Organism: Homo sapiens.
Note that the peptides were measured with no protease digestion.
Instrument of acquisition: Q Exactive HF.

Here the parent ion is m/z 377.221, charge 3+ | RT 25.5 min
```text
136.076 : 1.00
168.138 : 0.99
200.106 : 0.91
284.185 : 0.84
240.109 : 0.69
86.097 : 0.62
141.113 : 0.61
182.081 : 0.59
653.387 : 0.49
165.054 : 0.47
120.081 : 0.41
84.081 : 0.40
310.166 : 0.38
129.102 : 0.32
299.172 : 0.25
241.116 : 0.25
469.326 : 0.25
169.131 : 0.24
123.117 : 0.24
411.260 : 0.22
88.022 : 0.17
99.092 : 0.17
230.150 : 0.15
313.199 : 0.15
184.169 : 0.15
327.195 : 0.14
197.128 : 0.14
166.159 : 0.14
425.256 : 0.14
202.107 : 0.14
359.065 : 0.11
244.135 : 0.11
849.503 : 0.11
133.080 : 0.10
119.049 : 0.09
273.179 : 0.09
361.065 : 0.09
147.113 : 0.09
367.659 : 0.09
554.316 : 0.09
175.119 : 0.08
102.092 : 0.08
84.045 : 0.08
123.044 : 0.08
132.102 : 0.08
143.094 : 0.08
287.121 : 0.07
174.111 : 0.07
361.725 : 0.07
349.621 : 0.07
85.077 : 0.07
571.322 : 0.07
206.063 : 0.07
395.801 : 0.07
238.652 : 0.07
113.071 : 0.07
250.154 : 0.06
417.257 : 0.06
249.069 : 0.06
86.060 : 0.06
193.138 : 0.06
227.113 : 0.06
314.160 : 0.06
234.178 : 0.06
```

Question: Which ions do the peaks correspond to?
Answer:
L/I immonium 86.097
F immonium 120.081
Y immonium 136.076
y1+ 182.081
b5++ 327.195
b3+ 417.257
b7++ 425.256
b4+ 554.316
b5+ 653.387
b7+ 849.503

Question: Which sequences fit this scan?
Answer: FLRHVPVVY
ID confidence: good, 95%
Also possible: none

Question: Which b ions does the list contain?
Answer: b3, b4, b5 and b7.

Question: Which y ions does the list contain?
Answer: y1.

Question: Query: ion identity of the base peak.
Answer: At m/z 136.076: Y immonium, corresponding to the immonium ion of tyrosine.

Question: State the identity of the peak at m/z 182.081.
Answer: Ion y1+ is the peak at m/z 182.081: the last residue (Y), charge 1+.